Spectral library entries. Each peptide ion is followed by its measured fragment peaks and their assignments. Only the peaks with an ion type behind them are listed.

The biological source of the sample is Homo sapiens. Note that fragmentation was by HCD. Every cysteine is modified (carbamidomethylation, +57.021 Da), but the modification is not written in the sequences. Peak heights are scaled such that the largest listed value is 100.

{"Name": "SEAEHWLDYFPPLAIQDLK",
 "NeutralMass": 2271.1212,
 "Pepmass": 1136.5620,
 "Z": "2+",
 "mz_array": [260.198,375.224,503.284,526.224,554.224,616.361,687.398,712.305,740.297,853.376,968.411,994.593,1103.474,1131.475,1141.662,1278.540,1304.720,1419.751,1532.854],
 "intensity_array": [9,7,8,31,36,11,19,19,42,21,39,100,9,26,28,68,10,20,33],
 "assignment": ["y2","y3","y4","a5","b5","y5","y6","a6","b6","b7","b8","y9","a9","b9","y10","b10","y11","y12","y13"]}
Reliability: 90%

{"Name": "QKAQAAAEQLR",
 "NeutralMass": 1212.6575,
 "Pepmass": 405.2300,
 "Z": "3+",
 "mz_array": [115.088,143.082,175.120,240.136,271.178,288.204,311.173,399.237,416.264,545.309,616.344,687.384,741.394,758.420],
 "intensity_array": [2,3,24,38,4,10,14,6,25,25,45,75,3,100],
 "assignment": ["internal-AA-CO","internal-AA","y1","b2-NH3","y2-NH3","y2","b3-NH3","y3-NH3","y3","y4","y5","y6","y7-NH3","y7"]}
Reliability: 90%

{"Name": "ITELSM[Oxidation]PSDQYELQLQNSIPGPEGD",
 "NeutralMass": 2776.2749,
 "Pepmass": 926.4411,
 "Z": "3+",
 "mz_array": [134.046,136.077,155.083,191.068,197.130,199.110,215.141,225.125,227.104,242.152,243.110,243.136,284.126,326.174,341.149,344.185,356.195,381.180,399.153,417.165,428.180,438.203,443.230,457.270,474.187,526.293,544.304,571.241,591.243,627.344,663.344,673.328,684.321,691.339,720.290,1118.513,1281.584,1410.625],
 "intensity_array": [2,3,3,2,3,2,3,2,7,6,1,1,6,4,1,5,1,15,2,16,2,3,1,2,8,2,2,100,1,2,2,6,2,10,5,2,1,3],
 "assignment": ["y1","Y immonium","internal-PG","y2","b2-H2O","internal-PE-CO","b2","internal-EL-H2O","internal-PE","internal-LQ","internal-QN","internal-EL","internal-GPE","b3-H2O","internal-GPEG","b3","internal-LQN","internal-PGPE","y4-H2O","y4","internal-PSDQ","internal-PGPEG","internal-LQNS","b4","y5","b5-H2O","b5","y6","internal-PSDQY","b6-CH4SO","a6","b6-H2O","y7","b6","internal-PSDQYE","b10","b11","b12"]}
Reliability: 99%